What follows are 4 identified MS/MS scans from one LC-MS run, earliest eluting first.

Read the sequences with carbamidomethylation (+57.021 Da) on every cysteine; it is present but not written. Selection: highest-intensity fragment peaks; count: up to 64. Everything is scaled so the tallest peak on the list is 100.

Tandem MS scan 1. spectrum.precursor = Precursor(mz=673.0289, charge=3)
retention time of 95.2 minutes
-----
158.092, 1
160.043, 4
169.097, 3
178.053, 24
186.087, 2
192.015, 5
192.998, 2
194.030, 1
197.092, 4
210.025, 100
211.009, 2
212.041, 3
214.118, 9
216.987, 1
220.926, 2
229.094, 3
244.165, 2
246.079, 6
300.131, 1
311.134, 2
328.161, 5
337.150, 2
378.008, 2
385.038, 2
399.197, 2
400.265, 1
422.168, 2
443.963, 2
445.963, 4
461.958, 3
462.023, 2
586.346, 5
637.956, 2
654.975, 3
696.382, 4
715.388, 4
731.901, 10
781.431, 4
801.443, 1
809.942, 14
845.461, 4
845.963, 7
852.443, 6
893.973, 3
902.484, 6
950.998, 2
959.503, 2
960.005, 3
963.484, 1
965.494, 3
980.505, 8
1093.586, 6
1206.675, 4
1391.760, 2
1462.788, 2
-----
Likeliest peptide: VNNAGVANALIQHEWRPK
Match confidence: 99%
Calculated mass: 2016.0653 Da
Peaks accounted for: 244.165 y2 +PK | 400.265 y3 +R | 586.346 y4 +W | 715.388 y5 +E | 852.443 y6 +H | 980.505 y7 +Q | 1093.586 y8 +I | 1206.675 y9 +L | 1391.760 y11 +NA | 696.382 y11 2+ | 1462.788 y12 +A | 731.901 y12 2+ | 781.431 y13 2+ +V | 809.942 y14 2+ +G | 845.461 y15 2+ +A | 902.484 y16 2+ +N | 959.503 y17 2+ +N | 214.118 b2 +VN | 328.161 b3 +N | 399.197 b4 +A | 963.484 y7-NH3 | 893.973 y16-NH3 2+ | 950.998 y17-NH3 2+ | 197.092 b2-NH3 | 311.134 b3-NH3 | 300.131 int NNA | 845.963 y15 2+ 13C | 960.005 y17 2+ 13C

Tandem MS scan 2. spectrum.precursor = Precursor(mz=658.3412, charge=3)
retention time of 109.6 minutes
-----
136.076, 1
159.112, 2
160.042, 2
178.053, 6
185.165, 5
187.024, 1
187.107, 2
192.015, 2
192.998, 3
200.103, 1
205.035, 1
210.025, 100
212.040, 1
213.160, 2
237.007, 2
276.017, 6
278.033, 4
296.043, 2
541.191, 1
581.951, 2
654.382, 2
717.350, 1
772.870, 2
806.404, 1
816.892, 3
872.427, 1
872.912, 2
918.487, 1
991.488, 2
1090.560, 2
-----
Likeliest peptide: VLQAQDDIVNAMKEEAAK
Match confidence: 90%
Calculated mass: 1971.9935 Da
Peaks accounted for: 806.404 y7 | 991.488 y9 +NA | 1090.560 y10 +V | 717.350 y13 2+ +DDI | 816.892 y15 2+ +AQ | 213.160 b2 +VL | 772.870 y14-NH3 2+ | 872.427 y16-NH3 2+ | 185.165 a2

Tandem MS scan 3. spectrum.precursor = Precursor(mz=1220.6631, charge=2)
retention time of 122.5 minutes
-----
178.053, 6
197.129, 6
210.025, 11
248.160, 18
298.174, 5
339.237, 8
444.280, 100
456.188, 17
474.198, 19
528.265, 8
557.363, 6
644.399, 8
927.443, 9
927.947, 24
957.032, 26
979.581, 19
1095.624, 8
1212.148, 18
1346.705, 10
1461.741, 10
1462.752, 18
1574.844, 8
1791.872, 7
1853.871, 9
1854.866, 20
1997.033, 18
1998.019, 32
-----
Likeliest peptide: LLEGDPLKIDQSSLTGESLPVTK
Match confidence: 90%
Calculated mass: 2439.3108 Da; From protein: ATPase 11, plasma membrane-type (AHA11, Q9LV11); Taxon: Arabidopsis thaliana
Peaks accounted for: 248.160 y2 +TK | 444.280 y4 +PV | 557.363 y5 +L | 644.399 y6 +S | 1346.705 y13 | 1461.741 y14 +D | 1574.844 y15 +I | 957.032 y18 2+ +PLK | 528.265 b5 | 979.581 b9 | 1997.033 b19 | 1212.148 prec-NH3 2+ | 197.129 int PV | 298.174 int SLP | 339.237 int PLK

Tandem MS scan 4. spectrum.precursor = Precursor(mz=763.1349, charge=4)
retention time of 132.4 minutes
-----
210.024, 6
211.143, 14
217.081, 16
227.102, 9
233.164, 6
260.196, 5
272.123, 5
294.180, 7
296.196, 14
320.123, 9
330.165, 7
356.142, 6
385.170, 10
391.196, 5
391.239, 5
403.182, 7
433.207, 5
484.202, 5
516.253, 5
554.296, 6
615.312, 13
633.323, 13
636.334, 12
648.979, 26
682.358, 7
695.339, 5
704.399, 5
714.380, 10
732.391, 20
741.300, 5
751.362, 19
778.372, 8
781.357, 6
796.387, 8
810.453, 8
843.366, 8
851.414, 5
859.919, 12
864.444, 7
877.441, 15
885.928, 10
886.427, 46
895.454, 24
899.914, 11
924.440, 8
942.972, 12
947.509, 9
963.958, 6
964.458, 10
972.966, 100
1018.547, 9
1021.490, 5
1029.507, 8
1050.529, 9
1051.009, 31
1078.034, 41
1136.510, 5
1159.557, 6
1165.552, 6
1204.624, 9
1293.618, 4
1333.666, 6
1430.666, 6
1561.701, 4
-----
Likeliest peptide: VTLFGDVYPLPEEQQEWAHKQYMLK
Match confidence: 99%
Calculated mass: 3048.5055 Da
Peaks accounted for: 260.196 y2 +LK | 391.239 y3 +M | 554.296 y4 +Y | 682.358 y5 +Q | 810.453 y6 +K | 947.509 y7 +H | 1018.547 y8 +A | 1204.624 y9 +W | 1333.666 y10 +E | 859.919 y13 2+ +EQQ | 924.440 y14 2+ +E | 972.966 y15 2+ +P | 648.979 y15 3+ | 1029.507 y16 2+ +L | 1078.034 y17 2+ +P | 1159.557 y18 2+ +Y | 633.323 b6 | 732.391 b7 +V | 895.454 b8 +Y | 963.958 y15-H2O 2+ | 964.458 y15-NH3 2+ | 296.196 b3-H2O | 615.312 b6-H2O | 714.380 b7-H2O | 877.441 b8-H2O | 704.399 a7 | 211.143 int PL | 227.102 int PE | 272.123 int GDV | 320.123 int FGD | 356.142 int PEE | 433.207 int LFGD | 484.202 int PEEQ | 741.300 int PEEQQE

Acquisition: The sample was prepared from Arabidopsis thaliana. Digestion protease: trypsin. What were the spectra measured on? Q Exactive.